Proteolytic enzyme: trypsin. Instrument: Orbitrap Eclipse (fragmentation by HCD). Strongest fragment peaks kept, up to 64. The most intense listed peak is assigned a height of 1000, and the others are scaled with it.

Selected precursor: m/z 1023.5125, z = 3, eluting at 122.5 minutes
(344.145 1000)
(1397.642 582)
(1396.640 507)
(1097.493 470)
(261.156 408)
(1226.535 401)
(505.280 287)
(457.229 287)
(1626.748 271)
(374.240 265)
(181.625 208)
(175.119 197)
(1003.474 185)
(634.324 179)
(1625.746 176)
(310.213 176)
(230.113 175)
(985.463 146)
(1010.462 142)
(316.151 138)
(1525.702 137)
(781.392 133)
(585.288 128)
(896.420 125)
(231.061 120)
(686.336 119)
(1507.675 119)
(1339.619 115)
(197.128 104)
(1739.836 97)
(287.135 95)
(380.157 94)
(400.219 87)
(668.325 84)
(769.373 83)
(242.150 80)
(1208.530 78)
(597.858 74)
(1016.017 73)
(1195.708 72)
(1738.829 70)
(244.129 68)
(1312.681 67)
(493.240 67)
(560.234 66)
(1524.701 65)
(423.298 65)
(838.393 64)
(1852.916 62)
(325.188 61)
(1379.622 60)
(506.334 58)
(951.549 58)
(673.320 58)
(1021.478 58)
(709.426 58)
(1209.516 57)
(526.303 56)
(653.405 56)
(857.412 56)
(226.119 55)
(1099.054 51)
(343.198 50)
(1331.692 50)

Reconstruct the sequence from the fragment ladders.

The precursor is at m/z 1023.5125, its charge is 3+, and its neutral mass is 3067.516 Da.

y ladder as read from the C-terminus, with water plus a proton (19.018) as the base:
y2 261.156: +242.138 = possibly E + L/I, or K + N
y3 374.240: +113.084 = L/I
y4 505.280: +131.040 = M
y5 634.324: +129.044 = E
y6 781.392: +147.068 = F
y7 896.420: +115.028 = D
y8 1010.462: +114.042 = N
y9 1097.493: +87.031 = S
y10 1226.535: +129.042 = E
y11 1339.619: +113.084 = L/I
y12 1396.640: +57.021 = G
y13 1524.701: +128.061 = Q
y14 1625.746: +101.045 = T
y15 1738.829: +113.083 = L/I
What remains between the final y ion and the whole peptide (MH+)? 1329.69 = a gap of unknown composition

b ladder, starting at 1.007 for a proton, read from the N-terminus:
b2 231.061: +230.054 = maybe D + D
b3 344.145: +113.084 = L/I
b4 457.229: +113.084 = L/I
b5 585.288: +128.059 = Q
b6 686.336: +101.048 = T
b 1021.478: +335.142 = a gap of unknown composition

Given the precursor mass, the b ion at 1021.478 and the y ion at 1738.829 break bonds that are 309.22 apart: a gap of unknown composition

The steps fix <230.054>LLQT<335.142><309.22>LTQGLESNDFEML<242.138>, where a mass stands for residues that they leave open. L stands for leucine or isoleucine, which have the same mass.

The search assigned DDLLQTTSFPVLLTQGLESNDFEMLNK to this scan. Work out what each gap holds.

230.054 Da is DD, whose residues add up to 230.054.
335.142 Da is TSF, whose residues add up to 335.148.
309.22 Da is PVL, whose residues add up to 309.205.
242.138 Da is NK, whose residues add up to 242.138.
Peptide mass: 3067.506 Da (calculated).

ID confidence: firm, 99%
Fragment annotation: 344.145: b3; 1397.642: y12 isotope; 1396.640: y12; 1097.493: y9; 261.156: y2; 1226.535: y10; 505.280: y4; 457.229: b4; 1626.748: y14 isotope; 374.240: y3; 1003.474: b9-H2O; 634.324: y5; 1625.746: y14; 310.213: int PVL; 230.113: int QT; 1010.462: y8; 316.151: a3; 781.392: y6; 585.288: b5; 896.420: y7; 231.061: b2; 686.336: b6; 1507.675: y13-NH3; 1339.619: y11; 197.128: int PV; 1739.836: y15 isotope; 287.135: int TQG; 400.219: int LTQG; 668.325: b6-H2O; 769.373: b7-H2O; 242.150: int LQ; 1208.530: y10-H2O; 1016.017: y18-NH3++; 1738.829: y15; 244.129: y2-NH3; 1312.681: b12-H2O; 1524.701: y13; 423.298: int PVLL; 325.188: int LQT-H2O; 1379.622: y12-NH3; 1021.478: b9; 1209.516: y10-NH3; 343.198: int LQT